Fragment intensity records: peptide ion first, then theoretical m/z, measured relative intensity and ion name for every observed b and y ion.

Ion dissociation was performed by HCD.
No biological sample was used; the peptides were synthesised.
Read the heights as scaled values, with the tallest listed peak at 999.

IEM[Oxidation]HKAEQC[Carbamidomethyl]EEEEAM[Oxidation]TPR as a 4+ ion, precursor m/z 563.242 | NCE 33
136.589 40 y2^2
175.119 212 y1
187.113 28 y3^2
243.134 222 b2
260.631 96 y4^2
272.172 660 y2
296.150 145 y5^2
328.492 19 b8^3
373.219 844 y3
381.836 17 b9^3
390.169 79 b3
424.850 32 b10^3
428.205 24 b7^2
492.234 156 b8^2
520.255 999 y4
572.250 304 b9^2
591.292 767 y5
636.771 503 b10^2
655.323 94 b5
701.292 620 b11^2
720.334 393 y6
726.360 90 b6
765.814 610 b12^2
830.335 322 b13^2
849.377 158 y7
855.403 118 b7
865.853 77 b14^2
978.420 43 y8
983.461 123 b8
1004.414 28 y16^2
1143.492 36 b9
1272.535 51 b10
1401.577 26 b11

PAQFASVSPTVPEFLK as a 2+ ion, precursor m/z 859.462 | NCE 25
147.113 62 y1
169.097 66 b2
260.197 62 y2
297.156 578 b3
407.265 72 y3
444.224 300 b4
515.261 523 b5
602.293 237 b6
633.361 999 y5
701.362 186 b7
732.429 26 y6
775.417 86 y14^2
788.394 289 b8
833.477 21 y7
930.529 572 y8
986.494 39 b10
1017.562 873 y9
1085.563 283 b11
1116.630 235 y10
1203.662 513 y11
1274.699 305 y12
1421.767 228 y13

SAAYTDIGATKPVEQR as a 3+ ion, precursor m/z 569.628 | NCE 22
159.076 257 b2
175.119 4 y1
230.114 145 b3
303.178 17 y2
314.674 11 y5^2
378.722 2 y6^2
393.177 35 b4
429.246 2 y7^2
464.764 7 y8^2
493.275 58 y9^2
494.225 9 b5
540.272 4 b11^2
549.817 44 y10^2
607.330 93 y11^2
609.251 7 b6
628.341 45 y5
657.854 467 y12^2
722.336 5 b7
739.386 556 y13^2
756.436 5 y6
774.904 999 y14^2
779.357 2 b8
810.423 31 y15^2
857.484 4 y7
951.442 2 b10
985.543 6 y9
1079.537 2 b11